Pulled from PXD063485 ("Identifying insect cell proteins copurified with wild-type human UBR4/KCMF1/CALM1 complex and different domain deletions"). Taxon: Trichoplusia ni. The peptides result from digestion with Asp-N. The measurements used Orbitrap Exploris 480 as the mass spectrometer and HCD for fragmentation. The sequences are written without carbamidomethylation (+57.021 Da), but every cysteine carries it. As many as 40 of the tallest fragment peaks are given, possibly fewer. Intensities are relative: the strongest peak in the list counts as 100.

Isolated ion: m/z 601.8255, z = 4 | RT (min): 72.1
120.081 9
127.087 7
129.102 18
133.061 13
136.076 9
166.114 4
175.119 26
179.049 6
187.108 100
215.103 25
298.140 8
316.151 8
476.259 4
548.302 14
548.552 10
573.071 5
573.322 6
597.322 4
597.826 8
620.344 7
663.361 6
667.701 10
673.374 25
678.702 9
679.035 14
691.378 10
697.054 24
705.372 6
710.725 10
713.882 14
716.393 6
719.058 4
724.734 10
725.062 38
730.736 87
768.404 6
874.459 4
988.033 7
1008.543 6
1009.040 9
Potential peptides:
  DVTAPRQPLTGYVRYLNERR - 0.90
Modified residues: none; Formula: C105H170N34O31; Calculated mass: 2403.2771 Da; Share of listed intensity explained: 66%; Precursor neutral mass: 2403.273 Da; Order not shown by the fragments: P5-Q7, P8-L9, G11-E18
Fragment assignments:
y1	175.119
y2++	166.114
y10++	663.361
y11++	713.882
y11+++	476.259
y16+++	673.374
y17+++	697.054
y18+++	730.736
y18++++	548.302
y19++++	573.071
b2	215.103
b3	316.151
b7	768.404
y11-NH3++	705.372
y14-NH3++	874.459
b3-H2O	298.140
a2	187.108
parent-H2O++++	597.322
immonium Y	136.076
y18++++ M+1	548.552
y19++++ M+1	573.322